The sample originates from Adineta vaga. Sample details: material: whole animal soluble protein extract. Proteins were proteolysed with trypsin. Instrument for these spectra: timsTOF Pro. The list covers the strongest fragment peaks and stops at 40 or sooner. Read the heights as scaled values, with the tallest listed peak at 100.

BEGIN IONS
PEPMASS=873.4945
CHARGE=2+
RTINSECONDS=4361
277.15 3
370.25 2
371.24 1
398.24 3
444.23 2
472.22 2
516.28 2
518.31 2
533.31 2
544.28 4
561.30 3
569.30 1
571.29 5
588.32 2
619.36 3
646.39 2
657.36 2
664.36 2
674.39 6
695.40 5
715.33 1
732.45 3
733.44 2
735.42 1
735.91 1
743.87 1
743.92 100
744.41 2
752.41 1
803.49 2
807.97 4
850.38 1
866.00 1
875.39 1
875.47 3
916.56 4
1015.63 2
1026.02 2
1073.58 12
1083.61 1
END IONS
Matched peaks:
* 371.24 = y3+
* 518.31 = y4+
* 619.36 = y5+
* 732.45 = y6+
* 803.49 = y7+
* 916.56 = y8+
* 1015.63 = y9+
* 695.40 = y12++
* 743.92 = y13++
* 807.97 = y14++
* 472.22 = internal-PPNY
* 571.29 = internal-PPNYV
Putative IDs:
1) MKPPNYVLAITFPVR: 0.99
Formula: C83H132N20O19S; Theoretical neutral mass: 1744.9698 Da; Share of listed intensity explained: 66%; Bond coverage: 10 of 14; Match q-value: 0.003